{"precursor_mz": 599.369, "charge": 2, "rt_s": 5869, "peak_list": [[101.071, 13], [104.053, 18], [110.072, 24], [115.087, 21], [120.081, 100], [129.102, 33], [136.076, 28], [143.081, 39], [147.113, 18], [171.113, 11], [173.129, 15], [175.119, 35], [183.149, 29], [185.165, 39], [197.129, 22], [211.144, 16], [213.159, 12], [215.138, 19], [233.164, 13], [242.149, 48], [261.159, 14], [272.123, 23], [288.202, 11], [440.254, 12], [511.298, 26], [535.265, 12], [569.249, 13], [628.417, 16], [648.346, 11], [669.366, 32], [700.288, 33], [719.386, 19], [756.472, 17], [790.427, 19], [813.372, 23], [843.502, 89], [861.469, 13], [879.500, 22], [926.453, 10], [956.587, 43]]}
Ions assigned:
mz,ion
175.119,y1
288.202,y2
628.417,y5
756.472,y6
843.502,y7
956.587,y8
143.081,b2
242.149,b3
115.087,a2
101.071,Imm-Q
Best match: AAVISQLQVLR
Posterior probability: 99%
PTMs: none
Calculated mass: 1196.7241 Da
Intensity explained: 33%
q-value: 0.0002
Observed mass: 1196.723 Da

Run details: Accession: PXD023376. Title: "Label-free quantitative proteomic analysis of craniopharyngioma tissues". The sample was taken from Homo sapiens. The protease used was trypsin. Instrument: Q Exactive Plus; fragmentation: HCD.